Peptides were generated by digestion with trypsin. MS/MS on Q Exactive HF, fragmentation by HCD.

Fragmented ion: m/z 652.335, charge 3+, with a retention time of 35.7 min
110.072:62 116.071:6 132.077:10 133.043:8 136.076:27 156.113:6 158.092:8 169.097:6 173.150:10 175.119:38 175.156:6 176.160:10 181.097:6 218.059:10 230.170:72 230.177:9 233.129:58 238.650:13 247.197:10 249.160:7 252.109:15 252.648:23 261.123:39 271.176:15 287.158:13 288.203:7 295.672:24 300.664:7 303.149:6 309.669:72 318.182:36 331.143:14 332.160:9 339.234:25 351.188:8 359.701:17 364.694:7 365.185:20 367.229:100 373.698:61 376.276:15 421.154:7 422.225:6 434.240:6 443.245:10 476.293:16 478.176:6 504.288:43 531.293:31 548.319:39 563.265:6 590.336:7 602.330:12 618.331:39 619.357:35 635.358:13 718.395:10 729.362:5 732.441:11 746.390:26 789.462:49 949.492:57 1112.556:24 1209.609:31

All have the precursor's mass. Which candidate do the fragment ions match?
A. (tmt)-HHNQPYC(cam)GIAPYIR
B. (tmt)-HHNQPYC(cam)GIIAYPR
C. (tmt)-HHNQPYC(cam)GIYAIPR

Option A: (tmt)-HHNQPYC(cam)GIAPYIR.

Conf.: 99%
Peak assignments:
imm. H	110.07
imm. C(cam)	133.04
imm. Y	136.08
y1-NH3	158.09
internal AP	169.10
y1	175.12
internal C(cam)G	218.06
intact tag	230.17
internal PY-CO	233.13
internal HN	252.11
b2^2	252.65
internal PY	261.12
y2-NH3	271.18
y2	288.20
b3-H2O^2	300.66
b3^2	309.67
internal C(cam)GI	331.14
internal APY	332.16
a1	339.23
b4-H2O^2	364.69
b4-NH3^2	365.19
b1	367.23
b4^2	373.70
internal PYC(cam)	421.15
b5^2	422.23
y3-NH3	434.24
a2	476.29
internal PYC(cam)G	478.18
b2	504.29
y4-NH3	531.29
y4	548.32
a3	590.34
y5-NH3	602.33
b3	618.33
y5	619.36
a4	718.40
b4-NH3	729.36
y6	732.44
b4	746.39
y7	789.46
y8	949.49
y9	1112.56
y10	1209.61